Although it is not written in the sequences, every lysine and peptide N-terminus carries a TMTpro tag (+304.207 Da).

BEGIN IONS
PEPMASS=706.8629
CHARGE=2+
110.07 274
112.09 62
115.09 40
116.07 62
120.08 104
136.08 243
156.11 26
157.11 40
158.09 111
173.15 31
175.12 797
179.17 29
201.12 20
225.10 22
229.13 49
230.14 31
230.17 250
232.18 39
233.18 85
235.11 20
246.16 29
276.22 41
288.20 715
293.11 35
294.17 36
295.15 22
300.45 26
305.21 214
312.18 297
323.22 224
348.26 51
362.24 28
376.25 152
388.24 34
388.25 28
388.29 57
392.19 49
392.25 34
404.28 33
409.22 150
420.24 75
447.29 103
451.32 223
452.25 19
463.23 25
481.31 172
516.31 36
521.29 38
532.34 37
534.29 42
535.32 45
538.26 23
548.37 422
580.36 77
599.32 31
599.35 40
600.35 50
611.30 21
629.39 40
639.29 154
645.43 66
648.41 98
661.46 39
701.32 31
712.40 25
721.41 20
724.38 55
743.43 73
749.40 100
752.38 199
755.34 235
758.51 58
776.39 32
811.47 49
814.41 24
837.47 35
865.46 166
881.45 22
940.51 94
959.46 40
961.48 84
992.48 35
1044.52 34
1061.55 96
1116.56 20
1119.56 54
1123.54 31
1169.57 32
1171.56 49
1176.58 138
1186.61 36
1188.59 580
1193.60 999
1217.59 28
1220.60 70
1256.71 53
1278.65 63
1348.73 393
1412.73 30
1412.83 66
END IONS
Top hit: M[+15.9949]FLYEYAR
Probability: 99%
Also possible: none in contention
Mods: oxidation on M1 | Theoretical neutral mass: 1411.7131 Da | Bonds covered: 7 of 7 | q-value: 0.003 | Taxon: Homo sapiens | Measured neutral mass: 1411.711 Da | Order not fixed by the main ion series: none
Fragment matches: 175.12 y1 +R, 246.16 y2 +A, 409.22 y3 +Y, 538.26 y4 +E, 701.32 y5 +Y, 814.41 y6 +L, 961.48 y7 +F, 452.25 b1 +M[+15.9949], 599.32 b2 +F, 712.40 b3 +L, 157.11 y1-H2O, 158.09 y1-NH3, 229.13 y2-NH3, 392.19 y3-NH3, 535.32 b2-CH4SO, 648.41 b3-CH4SO, 811.47 b4-CH4SO, 940.51 b5-CH4SO, 1220.60 b7-H2O, 112.09 Imm-R-NH3, 120.08 Imm-F, 136.08 Imm-Y, 305.21 whole tag

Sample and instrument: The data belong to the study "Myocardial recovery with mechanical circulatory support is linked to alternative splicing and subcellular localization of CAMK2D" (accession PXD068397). Source species: Homo sapiens. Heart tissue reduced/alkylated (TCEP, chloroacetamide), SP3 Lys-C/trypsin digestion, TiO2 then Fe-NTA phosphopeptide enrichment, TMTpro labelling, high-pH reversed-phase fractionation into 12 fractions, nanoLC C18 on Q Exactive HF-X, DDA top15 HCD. Enzyme: trypsin. MS instrument: Q Exactive HF-X. Note that fragments of known charge are reported as if singly charged.